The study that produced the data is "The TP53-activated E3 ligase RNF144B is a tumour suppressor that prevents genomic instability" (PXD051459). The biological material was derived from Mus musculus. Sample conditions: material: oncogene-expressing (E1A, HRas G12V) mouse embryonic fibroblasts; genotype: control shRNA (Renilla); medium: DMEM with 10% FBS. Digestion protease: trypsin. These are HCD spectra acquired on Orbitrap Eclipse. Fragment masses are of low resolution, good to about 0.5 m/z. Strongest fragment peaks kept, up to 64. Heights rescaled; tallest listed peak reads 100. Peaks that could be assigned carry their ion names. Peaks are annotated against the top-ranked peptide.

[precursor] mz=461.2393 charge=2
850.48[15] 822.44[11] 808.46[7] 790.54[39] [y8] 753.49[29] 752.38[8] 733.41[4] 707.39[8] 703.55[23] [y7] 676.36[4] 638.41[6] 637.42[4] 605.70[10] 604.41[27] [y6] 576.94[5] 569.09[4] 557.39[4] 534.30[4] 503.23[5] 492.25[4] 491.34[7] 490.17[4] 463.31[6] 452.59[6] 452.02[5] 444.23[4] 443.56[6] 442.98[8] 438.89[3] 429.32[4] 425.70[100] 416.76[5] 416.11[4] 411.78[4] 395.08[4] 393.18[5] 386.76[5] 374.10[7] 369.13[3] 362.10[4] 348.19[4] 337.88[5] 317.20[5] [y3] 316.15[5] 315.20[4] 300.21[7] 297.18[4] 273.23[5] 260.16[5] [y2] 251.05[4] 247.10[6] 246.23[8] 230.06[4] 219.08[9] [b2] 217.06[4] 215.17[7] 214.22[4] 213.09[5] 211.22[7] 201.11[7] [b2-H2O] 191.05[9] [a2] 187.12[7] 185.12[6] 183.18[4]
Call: MSVTEGGIK
Est. probability: 99%
Modified residues: none
Chemical formula: C38H68N10O14S
Monoisotopic mass: 920.4637 Da
Matched intensity: 23%
Cleavages seen: 5 of 8
Organism: Mus musculus
Stretches of unproven order: T4-G6, I8-K9